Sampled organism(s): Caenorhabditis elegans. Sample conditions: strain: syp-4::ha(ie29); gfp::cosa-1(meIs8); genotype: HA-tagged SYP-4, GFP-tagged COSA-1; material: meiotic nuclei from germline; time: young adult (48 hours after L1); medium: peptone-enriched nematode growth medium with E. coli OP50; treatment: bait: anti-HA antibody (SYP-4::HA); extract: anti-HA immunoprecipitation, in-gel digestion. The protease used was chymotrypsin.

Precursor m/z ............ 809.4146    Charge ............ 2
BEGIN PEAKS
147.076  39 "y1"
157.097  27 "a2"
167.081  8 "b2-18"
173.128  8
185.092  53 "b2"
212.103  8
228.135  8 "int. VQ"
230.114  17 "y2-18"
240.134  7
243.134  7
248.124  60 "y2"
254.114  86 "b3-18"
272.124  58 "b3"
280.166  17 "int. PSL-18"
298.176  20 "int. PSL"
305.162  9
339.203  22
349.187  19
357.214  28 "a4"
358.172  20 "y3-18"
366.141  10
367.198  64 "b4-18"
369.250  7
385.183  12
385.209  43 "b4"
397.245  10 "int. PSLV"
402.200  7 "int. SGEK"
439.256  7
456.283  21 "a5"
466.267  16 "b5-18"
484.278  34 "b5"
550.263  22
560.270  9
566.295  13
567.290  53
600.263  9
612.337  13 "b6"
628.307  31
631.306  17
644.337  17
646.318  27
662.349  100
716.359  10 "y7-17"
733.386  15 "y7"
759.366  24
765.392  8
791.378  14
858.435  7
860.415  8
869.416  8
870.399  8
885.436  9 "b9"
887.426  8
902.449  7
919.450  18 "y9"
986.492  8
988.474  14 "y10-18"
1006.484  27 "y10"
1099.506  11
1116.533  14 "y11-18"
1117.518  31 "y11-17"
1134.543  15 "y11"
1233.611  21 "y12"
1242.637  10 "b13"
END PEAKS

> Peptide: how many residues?
Residue count: 16.

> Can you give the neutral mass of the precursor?
Subtract 1.00728 from the m/z and multiply the result by 2: 1616.815 Da.

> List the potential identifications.
- SPSLVQSGEKSAAQTQ, fairly high

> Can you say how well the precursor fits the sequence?
The m/z calculates to 809.4076, so the error is +8.7 ppm.

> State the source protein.
Nucleoporin NUP35 (npp-19, Q09601), residues 89 to 104.

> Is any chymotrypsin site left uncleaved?
Yes, 1: after L4.

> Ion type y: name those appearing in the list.
y1, y2, y7, y9, y10, y11 and y12.